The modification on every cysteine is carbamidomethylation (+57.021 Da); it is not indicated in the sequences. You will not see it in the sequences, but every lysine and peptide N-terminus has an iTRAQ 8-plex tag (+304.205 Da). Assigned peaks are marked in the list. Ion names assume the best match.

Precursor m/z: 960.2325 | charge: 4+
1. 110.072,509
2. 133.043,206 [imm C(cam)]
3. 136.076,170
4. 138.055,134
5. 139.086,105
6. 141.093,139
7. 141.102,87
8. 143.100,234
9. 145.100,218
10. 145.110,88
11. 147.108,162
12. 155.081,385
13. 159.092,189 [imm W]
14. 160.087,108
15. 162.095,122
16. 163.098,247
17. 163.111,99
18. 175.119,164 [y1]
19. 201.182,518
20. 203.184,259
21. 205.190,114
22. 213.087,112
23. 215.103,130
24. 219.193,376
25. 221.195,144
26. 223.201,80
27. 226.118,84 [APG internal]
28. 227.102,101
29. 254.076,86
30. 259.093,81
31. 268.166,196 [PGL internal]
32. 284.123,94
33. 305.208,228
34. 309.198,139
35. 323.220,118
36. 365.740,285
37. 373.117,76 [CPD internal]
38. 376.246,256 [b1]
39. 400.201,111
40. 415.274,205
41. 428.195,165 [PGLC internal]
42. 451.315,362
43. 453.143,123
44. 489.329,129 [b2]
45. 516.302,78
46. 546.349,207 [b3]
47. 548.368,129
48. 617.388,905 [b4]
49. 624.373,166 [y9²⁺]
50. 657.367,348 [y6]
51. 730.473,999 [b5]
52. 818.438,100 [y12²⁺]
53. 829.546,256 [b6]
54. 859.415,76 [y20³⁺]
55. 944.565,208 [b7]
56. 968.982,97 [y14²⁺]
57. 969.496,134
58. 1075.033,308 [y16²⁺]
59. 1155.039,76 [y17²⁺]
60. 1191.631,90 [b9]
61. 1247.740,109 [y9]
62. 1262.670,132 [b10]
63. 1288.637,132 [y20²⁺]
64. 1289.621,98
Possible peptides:
1. ALGALVDSCAPGLCPDWDSWDASKPVTNAR, probability 99%
Mods: only the fixed ones | Formula: C153[13C]14H261N45[15N]2O52S2 | Mass error: -1.7 ppm | Cleavages seen: 16 of 29 | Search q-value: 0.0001 | Species: Homo sapiens | Observed mass: 3836.901 Da

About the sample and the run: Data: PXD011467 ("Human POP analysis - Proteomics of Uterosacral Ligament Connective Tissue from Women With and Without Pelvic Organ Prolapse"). The material is from Homo sapiens. Sample conditions: material: uterosacral ligament connective tissue. For digestion, trypsin was used. Measurements were performed with Q Exactive as the instrument.